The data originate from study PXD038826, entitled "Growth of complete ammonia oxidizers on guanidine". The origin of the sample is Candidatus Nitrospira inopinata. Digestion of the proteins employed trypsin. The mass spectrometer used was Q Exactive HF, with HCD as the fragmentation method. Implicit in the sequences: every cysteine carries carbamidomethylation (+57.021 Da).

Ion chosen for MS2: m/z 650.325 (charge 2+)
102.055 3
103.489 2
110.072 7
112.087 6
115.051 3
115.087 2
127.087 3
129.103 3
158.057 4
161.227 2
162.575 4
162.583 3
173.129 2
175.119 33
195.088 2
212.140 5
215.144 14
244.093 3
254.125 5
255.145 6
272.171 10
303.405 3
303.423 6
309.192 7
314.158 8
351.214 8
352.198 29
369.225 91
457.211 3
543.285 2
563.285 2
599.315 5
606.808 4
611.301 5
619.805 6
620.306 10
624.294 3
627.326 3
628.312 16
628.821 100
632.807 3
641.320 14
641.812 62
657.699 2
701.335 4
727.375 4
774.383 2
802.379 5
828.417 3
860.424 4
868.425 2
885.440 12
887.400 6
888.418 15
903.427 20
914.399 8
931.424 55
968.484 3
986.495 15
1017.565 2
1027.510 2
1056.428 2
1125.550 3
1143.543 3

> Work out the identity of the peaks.
imm E: 102.055
imm R-NH3: 112.087
b1: 158.057
y1: 175.119
y2-NH3: 255.145
y2: 272.171
b2: 314.158
y3-H2O: 351.214
y3-NH3: 352.198
y3: 369.225
b8-H2O^2: 457.211
y10-NH3^2: 563.285
y5: 599.315
p-H2O^2: 641.320
p-NH3^2: 641.812
b6: 701.335
y6: 727.375
a7: 774.383
b7: 802.379
y7: 828.417
y8-NH3: 868.425
y8: 885.440
a8: 903.427
b8-NH3: 914.399
b8: 931.424
y9-H2O: 968.484
y9: 986.495

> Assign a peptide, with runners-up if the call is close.
[Carbamyl]-NRTGTQTEPPR (prob. 85%)

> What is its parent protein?
Uncharacterized protein (NITINOP_3230, A0A0S4KY77), residues 66 to 76.

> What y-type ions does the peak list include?
y1, y2, y3, y5, y6, y7, y8 and y9.